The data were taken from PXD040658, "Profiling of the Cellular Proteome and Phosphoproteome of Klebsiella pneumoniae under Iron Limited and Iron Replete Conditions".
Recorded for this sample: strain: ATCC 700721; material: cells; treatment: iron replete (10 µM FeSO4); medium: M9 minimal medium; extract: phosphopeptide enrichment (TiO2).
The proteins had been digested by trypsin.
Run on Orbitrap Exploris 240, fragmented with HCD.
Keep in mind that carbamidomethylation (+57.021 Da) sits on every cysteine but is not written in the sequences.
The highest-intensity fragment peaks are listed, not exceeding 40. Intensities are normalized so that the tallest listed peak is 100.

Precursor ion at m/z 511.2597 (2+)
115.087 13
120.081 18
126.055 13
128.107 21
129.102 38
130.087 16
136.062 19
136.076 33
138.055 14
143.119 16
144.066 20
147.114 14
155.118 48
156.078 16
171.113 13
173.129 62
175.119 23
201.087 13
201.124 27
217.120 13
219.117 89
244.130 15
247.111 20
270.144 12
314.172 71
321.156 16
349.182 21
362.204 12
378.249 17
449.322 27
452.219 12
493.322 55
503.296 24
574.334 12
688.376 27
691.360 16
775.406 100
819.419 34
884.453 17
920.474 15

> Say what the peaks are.
175.119 -> y1 +R, 503.296 -> y5, 574.334 -> y6 +A, 688.376 -> y7 +N, 775.406 -> y8 +S, 247.111 -> b2 +M(ox)V, 270.144 -> b3-CH4SO, 219.117 -> a2

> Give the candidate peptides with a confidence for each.
M(ox)VSNASALGR (confident, 99%)
Probable co-eluting peptide: VTGATDLTNK [z=2] - 147.114 -> y1, 201.124 -> b2, 362.204 -> y3, 691.360 -> y6, 819.419 -> y8, 920.474 -> y9